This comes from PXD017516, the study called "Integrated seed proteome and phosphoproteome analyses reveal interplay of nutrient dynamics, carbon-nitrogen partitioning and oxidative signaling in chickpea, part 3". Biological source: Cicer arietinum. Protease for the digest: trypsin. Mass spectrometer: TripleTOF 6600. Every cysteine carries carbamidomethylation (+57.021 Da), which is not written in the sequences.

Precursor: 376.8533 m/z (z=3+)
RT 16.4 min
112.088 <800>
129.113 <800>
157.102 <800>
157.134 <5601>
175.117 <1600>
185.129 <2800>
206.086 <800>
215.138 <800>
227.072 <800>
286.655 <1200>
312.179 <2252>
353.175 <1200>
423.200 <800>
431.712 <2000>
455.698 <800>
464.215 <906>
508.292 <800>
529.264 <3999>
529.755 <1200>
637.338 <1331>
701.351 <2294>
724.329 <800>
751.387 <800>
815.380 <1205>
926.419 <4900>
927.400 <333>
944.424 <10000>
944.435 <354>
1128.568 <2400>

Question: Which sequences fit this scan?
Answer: ALENEM(ox)LHR, very strong

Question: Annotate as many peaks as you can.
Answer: immonium R-17 at 112.088 | immonium R at 129.113 | a2 at 157.134 | y1 at 175.117 | b2 at 185.129 | y4(2+) at 286.655 | y2 at 312.179 | y8(3+) at 353.175 | y8(2+) at 529.264 | y5 at 701.351 | y6-64 at 751.387 | y6 at 815.380 | y7-18 at 926.419 | y7-17 at 927.400 | y7 at 944.424